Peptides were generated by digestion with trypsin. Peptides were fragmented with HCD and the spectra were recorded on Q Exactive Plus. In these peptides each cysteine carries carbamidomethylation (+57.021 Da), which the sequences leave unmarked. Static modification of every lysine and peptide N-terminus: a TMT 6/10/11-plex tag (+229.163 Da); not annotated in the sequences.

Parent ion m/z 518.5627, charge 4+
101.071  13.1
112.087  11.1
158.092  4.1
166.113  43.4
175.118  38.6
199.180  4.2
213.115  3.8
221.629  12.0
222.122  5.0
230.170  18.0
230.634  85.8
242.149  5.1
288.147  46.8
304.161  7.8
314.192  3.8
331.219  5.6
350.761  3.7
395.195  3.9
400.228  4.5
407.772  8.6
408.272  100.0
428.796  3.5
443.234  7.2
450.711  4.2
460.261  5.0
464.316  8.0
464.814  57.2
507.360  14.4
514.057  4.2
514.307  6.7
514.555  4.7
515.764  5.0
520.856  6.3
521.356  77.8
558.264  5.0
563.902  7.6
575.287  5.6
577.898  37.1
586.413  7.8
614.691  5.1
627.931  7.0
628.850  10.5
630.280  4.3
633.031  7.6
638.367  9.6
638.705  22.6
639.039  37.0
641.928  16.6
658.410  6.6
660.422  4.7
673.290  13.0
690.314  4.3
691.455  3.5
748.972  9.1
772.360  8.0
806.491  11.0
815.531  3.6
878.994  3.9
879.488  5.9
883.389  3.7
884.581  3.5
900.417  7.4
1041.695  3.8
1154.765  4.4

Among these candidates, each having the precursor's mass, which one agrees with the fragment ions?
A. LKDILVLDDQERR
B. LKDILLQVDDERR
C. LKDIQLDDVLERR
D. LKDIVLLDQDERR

B

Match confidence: near certain, 99%
Identified fragments:
408.272,b3++
230.634,y3++
521.356,b5++
464.814,b4++
288.147,y4++
166.113,y2++
175.118,y1+
577.898,b6++
230.170,whole tag
641.928,b7++
101.071,imm(Q)
673.290,y5-NH3+
221.629,y3-H2O++
112.087,imm(R-NH3)
806.491,b10++
628.850,y10++
748.972,b9++
772.360,y6-NH3+
900.417,y7-NH3+
443.234,y3-NH3+
514.307,parent-NH3++++
575.287,y4+
331.219,y2+
242.149,internal-LQ
558.264,y4-NH3+
222.122,y3-NH3++
515.764,y8++
460.261,y3+
514.555,parent-NH3++++ isotope
690.314,y5+
450.711,y7-NH3++
514.057,parent-H2O++++
158.092,y1-NH3+
395.195,y6++
1041.695,b5+
314.192,y2-NH3+
350.761,b2++
815.531,b3+
691.455,b8++